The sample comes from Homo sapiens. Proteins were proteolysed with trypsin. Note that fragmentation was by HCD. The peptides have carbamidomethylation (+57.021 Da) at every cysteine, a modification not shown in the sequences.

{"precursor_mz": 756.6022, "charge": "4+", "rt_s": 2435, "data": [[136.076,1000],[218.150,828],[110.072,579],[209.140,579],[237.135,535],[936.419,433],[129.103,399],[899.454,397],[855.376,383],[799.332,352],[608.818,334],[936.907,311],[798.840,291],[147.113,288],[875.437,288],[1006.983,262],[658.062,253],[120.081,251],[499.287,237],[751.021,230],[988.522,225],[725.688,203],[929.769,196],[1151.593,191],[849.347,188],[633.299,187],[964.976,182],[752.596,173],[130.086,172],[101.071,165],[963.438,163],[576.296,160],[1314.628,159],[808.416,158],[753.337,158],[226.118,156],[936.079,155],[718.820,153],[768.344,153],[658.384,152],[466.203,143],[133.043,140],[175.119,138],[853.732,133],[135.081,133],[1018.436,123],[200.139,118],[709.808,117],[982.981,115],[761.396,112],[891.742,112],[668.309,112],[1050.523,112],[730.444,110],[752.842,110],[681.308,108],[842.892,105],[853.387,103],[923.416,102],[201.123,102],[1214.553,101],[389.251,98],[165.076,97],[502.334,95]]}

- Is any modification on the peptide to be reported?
  No modifications to list.

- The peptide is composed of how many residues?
  25 residues in total.

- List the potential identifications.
  * HVDNPNGDGRCITCIYYLNKNWDAK - high, 99%

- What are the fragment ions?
  147.113  y1
218.150  y2
633.299  y5
761.396  y6
875.437  y7
988.522  y8
1151.593  y9
576.296  y9(2+)
1314.628  y10
725.688  y17(3+)
929.769  y23(3+)
237.135  b2
466.203  b4
849.347  b8
718.820  b13(2+)
798.840  b14(2+)
855.376  b15(2+)
936.907  b16(2+)
1018.436  b17(2+)
936.079  b23(3+)
129.103  y1-H2O
130.086  y1-NH3
200.139  y2-H2O
201.123  y2-NH3
1050.523  y16-H2O(2+)
709.808  b13-H2O(2+)
209.140  a2
110.072  imm(H)
133.043  imm(C(cam))
136.076  imm(Y)
936.419  b23(3+) 13C

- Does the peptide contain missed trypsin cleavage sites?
  The count is 2, after R10 and K20.

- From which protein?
  Prolyl hydroxylase EGLN3 (EGLN3, Q9H6Z9), residues 135 to 159.

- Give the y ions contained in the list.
  y1, y2, y5, y6, y7, y8, y9, y10, y17 and y23.